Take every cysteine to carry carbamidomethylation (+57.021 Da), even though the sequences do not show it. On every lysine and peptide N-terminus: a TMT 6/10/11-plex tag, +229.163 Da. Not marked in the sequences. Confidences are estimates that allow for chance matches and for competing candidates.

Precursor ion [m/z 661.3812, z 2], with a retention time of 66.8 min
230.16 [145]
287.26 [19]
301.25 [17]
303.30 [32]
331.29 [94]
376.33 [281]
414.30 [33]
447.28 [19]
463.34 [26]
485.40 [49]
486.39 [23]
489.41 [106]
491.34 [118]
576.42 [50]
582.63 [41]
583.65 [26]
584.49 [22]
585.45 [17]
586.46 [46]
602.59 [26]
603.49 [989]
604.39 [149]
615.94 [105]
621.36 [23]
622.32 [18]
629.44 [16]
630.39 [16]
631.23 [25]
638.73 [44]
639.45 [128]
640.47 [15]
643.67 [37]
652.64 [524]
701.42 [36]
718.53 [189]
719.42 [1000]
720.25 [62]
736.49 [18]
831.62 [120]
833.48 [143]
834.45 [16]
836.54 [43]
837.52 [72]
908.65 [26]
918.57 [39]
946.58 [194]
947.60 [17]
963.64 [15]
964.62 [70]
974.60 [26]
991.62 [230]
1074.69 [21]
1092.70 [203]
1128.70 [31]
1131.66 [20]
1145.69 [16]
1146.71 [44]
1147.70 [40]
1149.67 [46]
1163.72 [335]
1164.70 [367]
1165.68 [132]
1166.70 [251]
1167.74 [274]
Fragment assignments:
- 376.33: y(1)
- 489.41: y(2)
- 603.49: y(3)
- 718.53: y(4)
- 831.62: y(5)
- 991.62: y(6)
- 331.29: b(1)
- 491.34: b(2)
- 604.39: b(3)
- 719.42: b(4)
- 833.48: b(5)
- 946.58: b(6)
- 974.60: y(6)-NH3
- 303.30: a(1)
- 463.34: a(2)
- 576.42: a(3)
- 918.57: a(6)
- 652.64: precursor-H2O 2+
- 720.25: b(4) M+1
- 834.45: b(5) M+1
- 947.60: b(6) M+1
Best hit: TCLDNLK
Probability: 0.99
Other contenders: none found
Chemical formula: C51[13C]8H102N12[15N]2O17S; Theoretical neutral mass: 1320.7477 Da; Matched intensity: 60%; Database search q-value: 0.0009; Organism: Homo sapiens; Observed mass: 1320.748 Da; Order not shown by the fragments: none

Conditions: The sample originates from Homo sapiens. Sample conditions: run type: fraction series; strain: Jurkat; material: cells; health: T-cell acute lymphoblastic leukemia cell line; time: 4 hours; tmt channels: vehicle (DMSO) x3, ALV1 1 µM, ALV2 1 µM; fraction: 13. The digest was prepared with trypsin. Note that the data were acquired on Orbitrap Fusion Lumos with CID fragmentation. MS2 resolution: low (0.5 m/z tolerance).